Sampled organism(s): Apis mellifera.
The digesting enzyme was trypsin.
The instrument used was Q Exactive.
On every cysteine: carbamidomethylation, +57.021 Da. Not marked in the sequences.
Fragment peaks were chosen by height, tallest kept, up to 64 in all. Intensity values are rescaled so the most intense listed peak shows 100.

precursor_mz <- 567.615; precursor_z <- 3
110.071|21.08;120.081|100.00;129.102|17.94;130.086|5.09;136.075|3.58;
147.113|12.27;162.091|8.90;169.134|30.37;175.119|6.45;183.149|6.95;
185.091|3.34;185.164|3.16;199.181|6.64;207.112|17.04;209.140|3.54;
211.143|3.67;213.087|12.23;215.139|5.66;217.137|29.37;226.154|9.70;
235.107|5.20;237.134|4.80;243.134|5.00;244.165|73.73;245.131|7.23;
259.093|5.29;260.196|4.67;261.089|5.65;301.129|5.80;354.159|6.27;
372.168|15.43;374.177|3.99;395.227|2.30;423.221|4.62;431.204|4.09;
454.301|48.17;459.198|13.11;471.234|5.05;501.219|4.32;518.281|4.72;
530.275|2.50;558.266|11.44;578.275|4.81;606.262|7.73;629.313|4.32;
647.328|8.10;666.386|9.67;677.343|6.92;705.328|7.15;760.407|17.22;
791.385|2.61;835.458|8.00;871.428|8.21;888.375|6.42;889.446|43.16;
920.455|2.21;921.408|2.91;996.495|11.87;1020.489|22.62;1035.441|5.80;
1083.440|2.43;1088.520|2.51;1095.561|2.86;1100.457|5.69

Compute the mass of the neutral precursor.
Using (m/z − 1.00728) × 3, the mass is 1699.823 Da.

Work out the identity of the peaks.
y1 +K	147.113
y2 +P	244.165
y4 +PL	454.301
y6 +PD	666.386
y9 +SEN	996.495
y10 +V	1095.561
b2 +FS	235.107
b5 +SFH	606.262
b6 +V	705.328
b8 +SE	921.408
b9 +N	1035.441
y1-H2O	129.102
y1-NH3	130.086
y2-H2O	226.154
a2	207.112
a5	578.275
a6	677.343
internal PL-CO	183.149
internal PD-CO	185.091
internal HV-CO	209.140
internal PL	211.143
internal PD	213.087
internal HV	237.134
internal SFH	372.168
internal PDPL	423.221
internal SSFH	459.198
internal SFHV	471.234
Imm-H	110.071
Imm-F	120.081

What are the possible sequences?
  FSSFHVSENPDPLPK (confidence 98%)

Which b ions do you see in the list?
b2, b5, b6, b8 and b9.

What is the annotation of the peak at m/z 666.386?
Identity of m/z 666.386: y6 - the last 6 residues (PDPLPK), charge 1+.